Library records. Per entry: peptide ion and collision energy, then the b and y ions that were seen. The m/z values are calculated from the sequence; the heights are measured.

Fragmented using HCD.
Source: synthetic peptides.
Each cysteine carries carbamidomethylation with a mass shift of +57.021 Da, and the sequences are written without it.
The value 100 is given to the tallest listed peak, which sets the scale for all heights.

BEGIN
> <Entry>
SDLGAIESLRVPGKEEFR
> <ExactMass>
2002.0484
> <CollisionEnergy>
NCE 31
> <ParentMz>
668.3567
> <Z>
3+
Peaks
175.12 = 12 <y1>
203.07 = 18 <b2>
226.12 = 9 <y3^2>
316.15 = 7 <b3>
322.19 = 8 <y2>
373.17 = 8 <b4>
431.72 = 5 <y7^2>
444.21 = 12 <b5>
559.31 = 4 <y9^2>
571.31 = 7 <b11^2>
615.85 = 3 <y10^2>
619.84 = 3 <b12^2>
659.37 = 26 <y11^2>
723.89 = 51 <y12^2>
780.43 = 46 <y13^2>
815.95 = 27 <y14^2>
844.46 = 100 <y15^2>
862.44 = 9 <y7>
901.00 = 24 <y16^2>
END

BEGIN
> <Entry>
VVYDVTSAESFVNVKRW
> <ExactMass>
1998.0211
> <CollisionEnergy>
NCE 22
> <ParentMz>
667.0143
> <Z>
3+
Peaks
199.14 = 27 <b2>
205.10 = 32 <y1>
361.20 = 2 <y2>
362.21 = 2 <b3>
477.23 = 6 <b4>
576.30 = 3 <b5>
582.81 = 1 <y9^2>
618.33 = 4 <y10^2>
661.85 = 9 <y11^2>
677.35 = 2 <b6>
712.37 = 26 <y12^2>
761.90 = 13 <y13^2>
819.42 = 20 <y14^2>
819.92 = 15 <b15^2>
897.97 = 1 <b16^2>
900.95 = 100 <y15^2>
950.48 = 6 <y16^2>
1035.57 = 1 <y8>
1164.62 = 1 <y9>
END

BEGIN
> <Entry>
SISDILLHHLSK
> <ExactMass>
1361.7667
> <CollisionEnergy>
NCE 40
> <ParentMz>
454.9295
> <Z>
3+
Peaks
147.11 = 56 <y1>
201.12 = 100 <b2>
234.14 = 69 <y2>
288.16 = 16 <b3>
311.18 = 15 <y5^2>
347.23 = 31 <y3>
367.72 = 9 <y6^2>
403.18 = 3 <b4>
424.26 = 17 <y7^2>
480.80 = 10 <y8^2>
484.29 = 100 <y4>
538.32 = 6 <y9^2>
581.83 = 8 <y10^2>
621.35 = 80 <y5>
734.43 = 59 <y6>
847.51 = 42 <y7>
960.60 = 8 <y8>
END

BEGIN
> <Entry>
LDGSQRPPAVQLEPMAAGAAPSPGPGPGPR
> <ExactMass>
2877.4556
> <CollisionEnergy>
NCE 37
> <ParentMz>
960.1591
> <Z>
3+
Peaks
175.12 = 4 <y1>
229.12 = 2 <b2>
272.17 = 2 <y2>
286.14 = 1 <b3>
290.66 = 3 <y6^2>
367.70 = 8 <y8^2>
373.17 = 1 <b4>
377.70 = 1 <b7^2>
411.22 = 1 <y9^2>
426.25 = 5 <y4>
459.74 = 3 <y10^2>
461.74 = 3 <b9^2>
483.27 = 1 <y5>
495.26 = 2 <y11^2>
501.23 = 2 <b5>
511.27 = 4 <b10^2>
575.30 = 12 <b11^2>
580.32 = 7 <y6>
594.81 = 1 <y14^2>
631.85 = 4 <b12^2>
637.34 = 7 <y7>
657.33 = 12 <b6>
696.37 = 4 <b13^2>
734.39 = 20 <y8>
744.37 = 1 <y17^2>
744.89 = 2 <b14^2>
754.38 = 2 <b7>
810.41 = 1 <b15^2>
821.43 = 7 <y9>
845.93 = 1 <b16^2>
918.48 = 100 <y10>
922.47 = 8 <b9>
945.48 = 1 <b19^2>
989.52 = 24 <y11>
1021.54 = 13 <b10>
1060.55 = 11 <y12>
1117.57 = 30 <y13>
1149.60 = 12 <b11>
1188.61 = 18 <y14>
1189.62 = 11 <y25^2>
1259.65 = 10 <y15>
1262.69 = 5 <b12>
1390.69 = 3 <y16>
1391.73 = 30 <b13>
1487.74 = 15 <y17>
1616.78 = 1 <y18>
END

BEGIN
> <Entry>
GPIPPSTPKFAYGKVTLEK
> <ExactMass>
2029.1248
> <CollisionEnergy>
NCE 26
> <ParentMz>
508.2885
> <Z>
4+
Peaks
155.08 = 17 <b2>
268.17 = 5 <b3>
276.16 = 1 <y2>
365.22 = 1 <b4>
387.74 = 1 <y7^2>
389.24 = 1 <y3>
460.93 = 1 <y12^3>
469.27 = 1 <y8^2>
481.27 = 1 <b14^3>
490.29 = 1 <y4>
504.79 = 1 <y9^2>
523.63 = 1 <y14^3>
547.31 = 1 <b11^2>
549.30 = 1 <b6>
555.98 = 7 <y15^3>
578.32 = 1 <y10^2>
588.33 = 100 <y16^3>
626.02 = 4 <y17^3>
690.90 = 1 <y12^2>
741.42 = 1 <y13^2>
774.47 = 1 <y7>
784.94 = 1 <y14^2>
833.46 = 5 <y15^2>
881.99 = 1 <y16^2>
937.54 = 1 <y8>
1008.57 = 1 <y9>
END

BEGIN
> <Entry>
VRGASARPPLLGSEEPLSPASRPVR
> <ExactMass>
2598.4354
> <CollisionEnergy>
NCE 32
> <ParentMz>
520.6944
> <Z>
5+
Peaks
175.12 = 6 <y1>
256.18 = 1 <b2>
261.49 = 1 <y7^3>
298.18 = 3 <b9^3>
343.21 = 1 <y6^2>
349.71 = 2 <b7^2>
360.55 = 21 <y10^3>
371.24 = 2 <y3>
391.74 = 14 <y7^2>
398.23 = 2 <b8^2>
435.25 = 32 <y8^2>
491.79 = 20 <y9^2>
503.30 = 21 <b10^2>
540.32 = 100 <y10^2>
559.84 = 12 <b11^2>
588.35 = 22 <b12^2>
604.84 = 9 <y11^2>
631.87 = 16 <b13^2>
669.36 = 4 <y12^2>
696.39 = 41 <b14^2>
698.41 = 1 <b7>
712.88 = 1 <y13^2>
741.39 = 3 <y14^2>
760.91 = 23 <b15^2>
782.46 = 1 <y7>
869.50 = 1 <y8>
END

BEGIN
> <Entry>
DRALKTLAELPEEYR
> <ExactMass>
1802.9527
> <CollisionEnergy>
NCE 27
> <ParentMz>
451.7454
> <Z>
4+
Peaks
175.12 = 17 <y1>
338.18 = 12 <y2>
347.16 = 100 <y5^2>
435.26 = 12 <b8^2>
446.59 = 9 <b12^3>
456.26 = 25 <b4>
467.22 = 30 <y3>
468.23 = 6 <y7^2>
499.79 = 51 <b9^2>
556.33 = 43 <b10^2>
563.65 = 6 <y14^3>
584.35 = 8 <b5>
596.27 = 39 <y4>
693.32 = 59 <y5>
998.56 = 2 <b9>
END

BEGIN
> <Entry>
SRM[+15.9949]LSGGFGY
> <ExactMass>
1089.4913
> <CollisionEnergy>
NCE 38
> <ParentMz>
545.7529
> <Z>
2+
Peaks
182.08 = 100 <y1>
239.10 = 59 <y2>
244.14 = 5 <b2>
353.17 = 3 <b7^2>
386.17 = 3 <y3>
391.18 = 6 <b3>
504.26 = 6 <b4>
591.29 = 6 <b5>
648.31 = 7 <b6>
705.33 = 50 <b7>
852.40 = 14 <b8>
909.42 = 16 <b9>
END

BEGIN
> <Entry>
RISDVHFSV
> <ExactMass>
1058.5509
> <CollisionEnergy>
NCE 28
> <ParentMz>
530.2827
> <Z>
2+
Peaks
205.12 = 7 <y2>
270.19 = 1 <b2>
352.19 = 7 <y3>
354.69 = 100 <b6^2>
357.22 = 1 <b3>
428.23 = 41 <b7^2>
471.74 = 42 <b8^2>
472.25 = 50 <b4>
489.25 = 5 <y4>
571.32 = 37 <b5>
588.31 = 7 <y5>
708.38 = 40 <b6>
790.37 = 1 <y7>
855.45 = 3 <b7>
903.46 = 1 <y8>
942.48 = 1 <b8>
END

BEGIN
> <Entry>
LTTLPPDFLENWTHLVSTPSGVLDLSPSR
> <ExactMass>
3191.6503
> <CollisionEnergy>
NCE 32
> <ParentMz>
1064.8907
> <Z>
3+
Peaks
175.12 = 8 <y1>
215.14 = 31 <b2>
280.16 = 100 <y5^2>
316.19 = 30 <b3>
359.20 = 20 <y3>
429.27 = 6 <b4>
446.24 = 17 <y4>
559.32 = 85 <y5>
564.31 = 7 <y11^2>
614.83 = 3 <y12^2>
674.35 = 13 <y6>
787.43 = 15 <y7>
832.95 = 4 <y16^2>
886.50 = 3 <y8>
943.52 = 10 <y9>
1030.55 = 8 <y10>
1033.53 = 3 <b18^2>
1033.54 = 3 <y19^2>
1098.06 = 3 <y20^2>
1127.60 = 100 <b10>
1127.61 = 100 <y11>
1228.13 = 6 <y22^2>
1228.65 = 40 <y12>
1285.65 = 6 <y23^2>
1315.69 = 71 <y13>
1317.68 = 10 <b24^2>
1334.17 = 13 <y24^2>
1382.70 = 75 <y25^2>
1414.75 = 46 <y14>
1527.84 = 23 <y15>
1664.90 = 17 <y16>
1765.94 = 9 <y17>
1952.02 = 3 <y18>
END